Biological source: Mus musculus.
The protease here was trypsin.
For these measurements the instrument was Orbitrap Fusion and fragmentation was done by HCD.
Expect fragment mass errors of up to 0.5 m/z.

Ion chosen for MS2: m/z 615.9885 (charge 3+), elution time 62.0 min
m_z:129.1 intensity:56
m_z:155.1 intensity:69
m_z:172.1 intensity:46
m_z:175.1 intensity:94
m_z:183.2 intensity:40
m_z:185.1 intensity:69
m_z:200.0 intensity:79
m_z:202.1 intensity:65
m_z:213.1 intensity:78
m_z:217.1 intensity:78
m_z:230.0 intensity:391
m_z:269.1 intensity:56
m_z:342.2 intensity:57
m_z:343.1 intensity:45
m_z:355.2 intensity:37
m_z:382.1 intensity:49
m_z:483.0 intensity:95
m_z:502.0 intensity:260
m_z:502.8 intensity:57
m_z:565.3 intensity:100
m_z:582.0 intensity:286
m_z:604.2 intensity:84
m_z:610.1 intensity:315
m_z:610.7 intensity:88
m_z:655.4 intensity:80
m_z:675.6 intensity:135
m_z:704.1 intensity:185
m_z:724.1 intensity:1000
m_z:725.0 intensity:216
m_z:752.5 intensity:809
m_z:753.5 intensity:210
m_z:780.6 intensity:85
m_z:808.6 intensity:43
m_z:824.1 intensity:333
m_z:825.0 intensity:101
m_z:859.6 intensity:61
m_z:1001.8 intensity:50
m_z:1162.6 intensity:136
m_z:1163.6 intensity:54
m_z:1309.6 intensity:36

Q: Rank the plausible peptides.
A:
1. DNLPPFPASVKDGYAVR (99%)

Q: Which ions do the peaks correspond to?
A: 172.1 b3++, 175.1 y1, 202.1 a2, 213.1 b2-NH3, 230.0 b2, 269.1 b5++, 502.0 y14+++, 565.3 y5, 582.0 y11++, 610.1 precursor-H2O+++, 655.4 y12++, 704.1 y13++, 752.5 y14++, 808.6 y7, 1162.6 y11, 1163.6 y11 isotope, 1309.6 y12

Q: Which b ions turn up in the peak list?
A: b2, b3 and b5.

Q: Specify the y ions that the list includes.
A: y1, y5, y7, y11, y12, y13 and y14.

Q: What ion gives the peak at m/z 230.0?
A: m/z 230.0 = b2; the first 2 residues (DN), charge 1+.

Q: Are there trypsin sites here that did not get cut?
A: Missed after K11; count 1.